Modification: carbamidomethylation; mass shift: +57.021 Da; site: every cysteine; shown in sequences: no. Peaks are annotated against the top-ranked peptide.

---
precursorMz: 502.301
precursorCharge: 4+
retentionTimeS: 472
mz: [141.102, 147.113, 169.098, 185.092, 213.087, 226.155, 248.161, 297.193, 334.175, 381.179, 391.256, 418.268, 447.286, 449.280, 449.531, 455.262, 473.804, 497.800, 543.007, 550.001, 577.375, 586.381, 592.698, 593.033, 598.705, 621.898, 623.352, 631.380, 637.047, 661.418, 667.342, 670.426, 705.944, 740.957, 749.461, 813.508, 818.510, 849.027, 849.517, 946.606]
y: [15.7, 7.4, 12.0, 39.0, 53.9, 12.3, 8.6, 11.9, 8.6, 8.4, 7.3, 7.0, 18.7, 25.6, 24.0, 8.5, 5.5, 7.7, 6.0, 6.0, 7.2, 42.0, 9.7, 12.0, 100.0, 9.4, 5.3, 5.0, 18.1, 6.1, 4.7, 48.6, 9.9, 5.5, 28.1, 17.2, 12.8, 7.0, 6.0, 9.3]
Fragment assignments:
- int(PA-CO), 141.102
- y1, 147.113
- int(PA), 169.098
- a2, 185.092
- b2, 213.087
- int(PK), 226.155
- y2, 248.161
- int(PAK), 297.193
- b7^2, 334.175
- b4, 381.179
- y11^3, 391.256
- y4, 418.268
- y13^3, 447.286
- y18^4, 449.280
- y18^4+i, 449.531
- int(PAKSA), 455.262
- y9^2, 473.804
- precursor-H2O^4, 497.800
- y11-H2O^2, 577.375
- y11^2, 586.381
- y18^3, 598.705
- y12^2, 621.898
- b13^2, 623.352
- y19^3, 637.047
- y13-H2O^2, 661.418
- b7, 667.342
- y13^2, 670.426
- y14^2, 705.944
- y15^2, 749.461
- y16^2, 813.508
- y8, 818.510
- y17^2, 849.027
- y9, 946.606
Ranked matches: {"PDPAKSAPAPKKGSKKAVTK": 0.99}
Modified residues: none
Theoretical neutral mass: 2005.1684 Da
Observed mass: 2005.175 Da
Order not fixed by the main ion series: P10-K11, S14-K16, A17-V18

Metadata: The sample under study is from Homo sapiens. The enzyme used for digestion was trypsin. Peptide fragmentation: HCD.